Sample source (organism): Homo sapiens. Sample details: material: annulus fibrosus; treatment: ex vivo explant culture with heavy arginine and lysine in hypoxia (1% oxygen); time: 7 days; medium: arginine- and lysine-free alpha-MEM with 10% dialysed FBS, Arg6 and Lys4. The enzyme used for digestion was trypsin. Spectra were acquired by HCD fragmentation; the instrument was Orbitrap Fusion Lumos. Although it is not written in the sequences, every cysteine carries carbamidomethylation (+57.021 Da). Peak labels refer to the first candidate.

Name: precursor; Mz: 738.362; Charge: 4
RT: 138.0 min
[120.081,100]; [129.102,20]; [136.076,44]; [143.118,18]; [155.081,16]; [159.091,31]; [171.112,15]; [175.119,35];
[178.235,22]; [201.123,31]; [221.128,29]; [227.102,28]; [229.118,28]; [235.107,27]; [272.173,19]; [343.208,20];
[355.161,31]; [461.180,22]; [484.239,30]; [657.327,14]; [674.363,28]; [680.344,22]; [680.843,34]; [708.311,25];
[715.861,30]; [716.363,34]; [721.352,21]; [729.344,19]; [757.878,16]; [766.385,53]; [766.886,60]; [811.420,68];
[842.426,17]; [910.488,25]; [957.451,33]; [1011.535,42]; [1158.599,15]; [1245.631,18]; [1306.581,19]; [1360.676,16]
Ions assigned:
ion	m/z
y1	175.119
y2	272.173
y3	343.208
y5	674.363
y6	811.420
y7	910.488
y8	1011.535
y9	1158.599
y10	1245.631
y11²⁺	680.344
y12²⁺	715.861
y13²⁺	766.385
b8	729.344
b9	842.426
b10	957.451
b13	1306.581
y13-NH3²⁺	757.878
internal GL-CO	143.118
internal GL	171.112
internal TV	201.123
internal LD	229.118
internal FS	235.107
internal PTGID	484.239
imm. F	120.081
imm. W	159.091
y11²⁺ iso1	680.843
y12²⁺ iso1	716.363
y13²⁺ iso1	766.886
Peptide matches:
1) TGLDSPTGIDFSDITANSFTVHW(+31.99)IAPR (0.85)
PTMs: dioxidation on W23 | Protein: Fibronectin (FN1, P02751) | Protein positions: 1447-1473 | Protein's organism: Homo sapiens | Measured neutral mass: 2949.419 Da | Residues the ladder does not order: T1-G8, F11-D13, W23-I24